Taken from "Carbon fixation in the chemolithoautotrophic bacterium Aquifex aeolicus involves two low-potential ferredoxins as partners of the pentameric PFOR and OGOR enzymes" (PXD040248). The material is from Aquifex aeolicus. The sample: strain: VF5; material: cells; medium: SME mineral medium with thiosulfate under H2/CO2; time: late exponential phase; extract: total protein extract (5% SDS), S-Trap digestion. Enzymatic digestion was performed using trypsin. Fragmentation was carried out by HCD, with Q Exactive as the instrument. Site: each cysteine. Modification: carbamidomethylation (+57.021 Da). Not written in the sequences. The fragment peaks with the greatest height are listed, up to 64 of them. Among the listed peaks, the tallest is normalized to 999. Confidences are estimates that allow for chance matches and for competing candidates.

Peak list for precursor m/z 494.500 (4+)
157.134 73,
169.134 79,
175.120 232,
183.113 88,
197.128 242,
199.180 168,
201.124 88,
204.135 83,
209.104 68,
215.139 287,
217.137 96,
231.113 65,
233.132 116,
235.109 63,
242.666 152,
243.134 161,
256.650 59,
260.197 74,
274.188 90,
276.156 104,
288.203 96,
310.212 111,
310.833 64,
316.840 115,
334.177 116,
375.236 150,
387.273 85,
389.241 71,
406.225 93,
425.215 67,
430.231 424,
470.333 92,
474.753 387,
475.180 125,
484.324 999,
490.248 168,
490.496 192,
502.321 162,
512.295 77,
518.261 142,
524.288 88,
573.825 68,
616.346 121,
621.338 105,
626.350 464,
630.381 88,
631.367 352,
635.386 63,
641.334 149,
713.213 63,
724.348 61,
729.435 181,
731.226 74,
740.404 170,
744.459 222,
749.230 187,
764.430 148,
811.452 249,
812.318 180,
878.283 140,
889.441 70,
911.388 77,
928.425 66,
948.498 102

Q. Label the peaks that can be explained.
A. 175.120 is y1, 256.650 is y4++, 288.203 is y2, 316.840 is y8+++, 375.236 is y3, 406.225 is y7++, 474.753 is y8++, 490.248 is precursor-NH3++++, 490.496 is precursor-NH3++++ isotope, 512.295 is y4, 524.288 is y9++, 573.825 is y10++, 641.334 is y5, 740.404 is y6, 811.452 is y7, 812.318 is b7-NH3, 911.388 is b8-NH3, 928.425 is b8, 948.498 is y8

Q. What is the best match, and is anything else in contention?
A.
* QFHETADVVHAVEHSLR: very strong

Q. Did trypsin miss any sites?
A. Count: 0.

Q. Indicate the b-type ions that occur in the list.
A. b8.

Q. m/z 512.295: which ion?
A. m/z 512.295 is labelled y4, which refers to the last 4 residues (HSLR), charge 1+.

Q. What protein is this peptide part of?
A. Malonyl CoA-acyl carrier protein transacylase (fabD, O67041), residues 38 to 54.